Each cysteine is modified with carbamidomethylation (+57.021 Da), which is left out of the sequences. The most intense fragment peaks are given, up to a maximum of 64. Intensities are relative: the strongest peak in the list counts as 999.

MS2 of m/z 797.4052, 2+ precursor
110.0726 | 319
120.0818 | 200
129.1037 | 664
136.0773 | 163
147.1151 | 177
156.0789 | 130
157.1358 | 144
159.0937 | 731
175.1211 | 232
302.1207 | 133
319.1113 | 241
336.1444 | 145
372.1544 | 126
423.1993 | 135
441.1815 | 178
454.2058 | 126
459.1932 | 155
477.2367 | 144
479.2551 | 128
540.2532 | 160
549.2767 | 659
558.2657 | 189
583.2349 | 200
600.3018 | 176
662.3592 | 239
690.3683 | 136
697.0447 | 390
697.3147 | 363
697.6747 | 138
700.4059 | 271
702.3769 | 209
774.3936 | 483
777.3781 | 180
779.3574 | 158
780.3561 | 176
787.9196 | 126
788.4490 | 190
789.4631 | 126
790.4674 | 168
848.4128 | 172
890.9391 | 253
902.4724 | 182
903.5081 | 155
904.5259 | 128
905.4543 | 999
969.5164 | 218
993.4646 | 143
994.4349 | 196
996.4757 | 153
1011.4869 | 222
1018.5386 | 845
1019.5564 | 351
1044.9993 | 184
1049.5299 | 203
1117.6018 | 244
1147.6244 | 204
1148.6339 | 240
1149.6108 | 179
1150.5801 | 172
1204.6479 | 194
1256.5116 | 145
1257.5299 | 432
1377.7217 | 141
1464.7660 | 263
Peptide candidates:
* STNSSVLGADLPSSMK: 0.99
Modifications: none; Chemical formula: C65H112N18O26S; Precursor mass error: +15.2 ppm; Share of listed intensity explained: 31%; Bond coverage: 9 of 15; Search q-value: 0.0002; Protein match: Treacle protein (TCOF1, Q13428); Peptide ends: one end was not made by the enzyme; Residues the ladder does not order: S1-S4, P12-M15
Ion assignments: 129.1037 = y1-H2O+ | 147.1151 = y1+ | 372.1544 = b4-H2O+ | 459.1932 = b5-H2O+ | 549.2767 = y5+ | 558.2657 = b6-H2O+ | 662.3592 = y6+ | 777.3781 = y7+ | 848.4128 = y8+ | 905.4543 = y9+ | 1018.5386 = y10+ | 1117.6018 = y11+ | 1204.6479 = y12+

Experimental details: The sample is from Homo sapiens. Sample conditions: strain: HK-2; material: cells. Peptides were produced with trypsin as the protease. Acquired on Q Exactive with HCD.